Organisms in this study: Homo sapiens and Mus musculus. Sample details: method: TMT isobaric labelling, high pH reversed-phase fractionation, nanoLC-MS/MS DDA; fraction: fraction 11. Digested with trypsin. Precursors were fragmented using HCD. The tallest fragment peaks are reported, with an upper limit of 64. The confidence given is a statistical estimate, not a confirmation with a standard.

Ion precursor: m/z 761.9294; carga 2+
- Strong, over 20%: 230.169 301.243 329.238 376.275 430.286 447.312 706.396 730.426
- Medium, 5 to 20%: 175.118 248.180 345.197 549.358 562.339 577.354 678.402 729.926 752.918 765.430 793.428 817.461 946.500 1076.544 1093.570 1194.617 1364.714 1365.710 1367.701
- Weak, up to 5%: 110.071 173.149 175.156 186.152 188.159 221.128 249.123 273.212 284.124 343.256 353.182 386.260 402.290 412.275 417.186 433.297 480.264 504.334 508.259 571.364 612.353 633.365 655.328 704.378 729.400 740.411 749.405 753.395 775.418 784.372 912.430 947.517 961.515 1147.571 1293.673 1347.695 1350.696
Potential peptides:
* (tmt)-VTFESPADAK(tmt) - firm
Monoisotopic mass: 1521.8445 Da
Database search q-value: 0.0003
Specificity: one end was not made by the enzyme
Annotation: 376.275 is y1+ +K(tmt); 447.312 is y2+ +A; 562.339 is y3+ +D; 730.426 is y5+ +PA; 817.461 is y6+ +S; 946.500 is y7+ +E; 1093.570 is y8+ +F; 1194.617 is y9+ +T; 329.238 is b1+ +(tmt)-V; 430.286 is b2+ +T; 577.354 is b3+ +F; 706.396 is b4+ +E; 793.428 is b5+ +S; 961.515 is b7+ +PA; 1076.544 is b8+ +D; 1147.571 is b9+ +A; 412.275 is b2-H2O+; 775.418 is b5-H2O+; 301.243 is a1+; 402.290 is a2+; 549.358 is a3+; 678.402 is a4+; 765.430 is a5+; 752.918 is p-H2O++; 221.128 is int. TF-CO; 249.123 is int. TF; 284.124 is int. PAD; 230.169 is cleaved tag